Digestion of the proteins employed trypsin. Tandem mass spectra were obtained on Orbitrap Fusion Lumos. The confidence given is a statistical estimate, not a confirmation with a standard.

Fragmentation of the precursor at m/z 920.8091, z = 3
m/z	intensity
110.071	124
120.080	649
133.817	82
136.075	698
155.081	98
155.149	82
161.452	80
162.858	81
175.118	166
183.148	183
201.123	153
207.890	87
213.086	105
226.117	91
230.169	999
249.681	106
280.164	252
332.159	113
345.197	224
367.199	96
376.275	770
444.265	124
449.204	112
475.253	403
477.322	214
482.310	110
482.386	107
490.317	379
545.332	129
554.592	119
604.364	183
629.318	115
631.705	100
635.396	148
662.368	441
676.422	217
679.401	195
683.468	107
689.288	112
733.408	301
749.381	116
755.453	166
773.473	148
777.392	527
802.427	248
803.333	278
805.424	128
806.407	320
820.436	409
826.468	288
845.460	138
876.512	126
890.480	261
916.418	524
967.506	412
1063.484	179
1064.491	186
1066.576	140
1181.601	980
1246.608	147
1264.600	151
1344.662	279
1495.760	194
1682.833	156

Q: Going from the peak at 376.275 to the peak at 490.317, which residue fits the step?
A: A difference of 114.042 is observed; it matches asparagine (N), residue mass 114.043.

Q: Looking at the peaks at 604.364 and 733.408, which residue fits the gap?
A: Delta = 129.044; match: glutamate (E) (residue mass 129.043).

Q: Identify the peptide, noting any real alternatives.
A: [TMT6plex]-NIFESFVDYVAVEQLDGDNK[TMT6plex]
Posterior probability: 0.99

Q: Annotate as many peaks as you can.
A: 120.080 is imm. F; 136.075 is imm. Y; 230.169 is intact tag; 376.275 is y1; 449.204 is int(SFVD); 490.317 is y2; 604.364 is b3; 662.368 is y4; 733.408 is b4; 777.392 is y5; 802.427 is b5-18; 806.407 is y19^3+; 820.436 is b5; 890.480 is y6; 967.506 is b6; 1066.576 is b7; 1181.601 is b8; 1344.662 is b9